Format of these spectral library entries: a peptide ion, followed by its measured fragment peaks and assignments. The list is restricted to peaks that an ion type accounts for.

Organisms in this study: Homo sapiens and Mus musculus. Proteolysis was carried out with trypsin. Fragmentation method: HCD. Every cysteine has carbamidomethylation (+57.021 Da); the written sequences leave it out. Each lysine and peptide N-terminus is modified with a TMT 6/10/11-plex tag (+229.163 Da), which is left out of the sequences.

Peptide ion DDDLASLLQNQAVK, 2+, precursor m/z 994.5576
230.170 Th, 999 = whole tag;
345.198 Th, 163 = b1;
376.276 Th, 879 = y1;
460.224 Th, 325 = b2;
475.344 Th, 281 = y2;
546.383 Th, 224 = y3;
575.252 Th, 893 = b3;
688.337 Th, 314 = b4;
759.372 Th, 308 = b5;
788.484 Th, 215 = y5;
818.410 Th, 105 = a6;
828.400 Th, 248 = b6-H2O;
846.406 Th, 412 = b6;
899.511 Th, 100 = y6-NH3;
916.538 Th, 241 = y6;
941.477 Th, 156 = b7-H2O;
959.491 Th, 366 = b7;
1029.629 Th, 210 = y7;
1072.567 Th, 284 = b8;
1200.635 Th, 125 = b9;
1229.738 Th, 116 = y9;
1314.670 Th, 105 = b10;
1513.764 Th, 92 = b12
Certainty: 99%

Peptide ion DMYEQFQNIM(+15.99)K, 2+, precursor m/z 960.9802
230.169 Th, 999 = whole tag;
345.197 Th, 137 = b1;
376.275 Th, 353 = y1;
459.312 Th, 108 = y2-CH4SO;
639.298 Th, 135 = b3;
768.341 Th, 143 = b4;
896.398 Th, 120 = b5;
928.976 Th, 99 = precursor-CH4SO++;
1043.469 Th, 65 = b6;
1285.571 Th, 61 = b8
Certainty: 90%

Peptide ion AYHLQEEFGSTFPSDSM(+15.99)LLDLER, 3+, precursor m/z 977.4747
110.071 Th, 157 = imm. H;
120.080 Th, 185 = imm. F;
175.118 Th, 411 = y1;
230.169 Th, 942 = whole tag;
301.168 Th, 267 = b3++;
301.206 Th, 221 = b1;
304.161 Th, 125 = y2;
357.709 Th, 226 = b4++;
417.245 Th, 455 = y3;
421.739 Th, 533 = b5++;
464.271 Th, 367 = b2;
486.261 Th, 771 = b6++;
532.274 Th, 141 = y4;
550.782 Th, 945 = b7++;
573.334 Th, 196 = a3;
601.328 Th, 999 = b3;
624.320 Th, 200 = b8++;
652.824 Th, 233 = b9++;
714.414 Th, 441 = b4;
842.469 Th, 266 = b5;
928.511 Th, 304 = y8-CH4SO;
971.515 Th, 136 = b6;
992.507 Th, 135 = y8;
1100.558 Th, 140 = b7;
1227.621 Th, 943 = y11-CH4SO;
1291.616 Th, 191 = y11;
1374.695 Th, 135 = y12-CH4SO;
1475.727 Th, 127 = y13-CH4SO
Certainty: 99%

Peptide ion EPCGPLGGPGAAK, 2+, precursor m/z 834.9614
230.170 Th, 999 = whole tag;
331.218 Th, 229 = a1;
359.213 Th, 440 = b1;
376.274 Th, 286 = y1;
447.311 Th, 102 = y2;
558.343 Th, 179 = y4-NH3;
672.424 Th, 175 = y5;
673.315 Th, 64 = b4;
729.445 Th, 150 = y6;
786.463 Th, 145 = y7;
826.447 Th, 111 = precursor-NH3++;
996.598 Th, 65 = y9;
997.487 Th, 72 = b8;
1310.703 Th, 190 = y12
Certainty: 99%